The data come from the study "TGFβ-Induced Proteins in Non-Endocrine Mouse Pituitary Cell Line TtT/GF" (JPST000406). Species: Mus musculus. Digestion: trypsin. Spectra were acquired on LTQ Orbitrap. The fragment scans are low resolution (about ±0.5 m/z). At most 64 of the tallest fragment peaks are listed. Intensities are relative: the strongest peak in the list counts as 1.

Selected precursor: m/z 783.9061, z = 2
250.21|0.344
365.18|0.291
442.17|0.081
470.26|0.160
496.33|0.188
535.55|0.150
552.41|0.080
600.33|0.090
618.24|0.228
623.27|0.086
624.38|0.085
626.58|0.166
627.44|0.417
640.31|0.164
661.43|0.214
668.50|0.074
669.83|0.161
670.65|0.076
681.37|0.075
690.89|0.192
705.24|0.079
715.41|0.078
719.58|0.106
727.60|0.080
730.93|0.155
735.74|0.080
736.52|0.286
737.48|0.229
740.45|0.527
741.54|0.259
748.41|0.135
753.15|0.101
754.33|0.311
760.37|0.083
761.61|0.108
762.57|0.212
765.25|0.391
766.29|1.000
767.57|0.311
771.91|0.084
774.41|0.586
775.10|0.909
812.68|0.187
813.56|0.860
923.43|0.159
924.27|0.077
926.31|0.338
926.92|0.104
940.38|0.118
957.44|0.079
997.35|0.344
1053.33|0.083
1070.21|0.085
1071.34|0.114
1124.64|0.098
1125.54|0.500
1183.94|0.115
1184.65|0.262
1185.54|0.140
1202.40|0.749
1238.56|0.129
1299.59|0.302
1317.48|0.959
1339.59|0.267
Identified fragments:
- 250.21: y2 +PK[+6.0201]
- 365.18: y3 +D
- 496.33: y4 +M
- 627.44: y5 +M
- 813.56: y6 +W
- 926.31: y7 +I
- 997.35: y8 +A
- 1125.54: y9 +Q
- 1238.56: y10 +L
- 1339.59: y11 +T
- 727.60: y12^2 +N
- 442.17: b4
- 754.33: b7 +QAI
- 940.38: b8 +W
- 1071.34: b9 +M
- 1202.40: b10 +M
- 1317.48: b11 +D
- 552.41: b5-H2O
- 623.27: b6-H2O
- 923.43: b8-NH3
- 1053.33: b9-H2O
- 1184.65: b10-H2O
- 1299.59: b11-H2O
- 775.10: parent-H2O^2
- 924.27: b8-NH3 M+1
Proposed sequence: INTLQAIWMMDPK[+6.0201]
Posterior probability: 99%
Modifications: a heavy SILAC label on K13 | Precursor mass error: -4.1 ppm | Matched intensity: 52% | Neutral mass: 1565.798 Da | Order not fixed by the main ion series: P12-K13